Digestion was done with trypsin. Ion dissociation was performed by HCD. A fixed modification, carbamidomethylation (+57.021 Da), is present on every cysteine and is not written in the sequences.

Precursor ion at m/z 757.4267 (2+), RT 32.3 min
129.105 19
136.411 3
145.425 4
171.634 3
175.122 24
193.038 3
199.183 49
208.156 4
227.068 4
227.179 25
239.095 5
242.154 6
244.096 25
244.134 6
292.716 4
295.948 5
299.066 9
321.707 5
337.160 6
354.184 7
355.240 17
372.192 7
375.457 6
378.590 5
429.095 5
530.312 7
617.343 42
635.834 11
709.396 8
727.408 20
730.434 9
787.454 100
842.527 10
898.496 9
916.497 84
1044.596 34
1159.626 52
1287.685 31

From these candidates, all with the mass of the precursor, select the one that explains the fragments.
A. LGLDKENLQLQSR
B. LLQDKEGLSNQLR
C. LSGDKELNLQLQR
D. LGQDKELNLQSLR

Result: B, LLQDKEGLSNQLR. Counting the matched b and y ions gives 1 for A, 12 for B, 1 for C and 2 for D.

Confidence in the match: firm
Ion assignments: y1 (175.122) | a2 (199.183) | b2 (227.179) | internal-LQ (242.154) | internal-QD (244.096) | internal-DK (244.134) | b3 (355.240) | internal-QDK (372.192) | y4 (530.312) | y5 (617.343) | y11-NH3 2+ (635.834) | b6-H2O (709.396) | b6 (727.408) | y6 (730.434) | y7 (787.454) | y8-H2O (898.496) | y8 (916.497) | y9 (1044.596) | y10 (1159.626) | y11 (1287.685)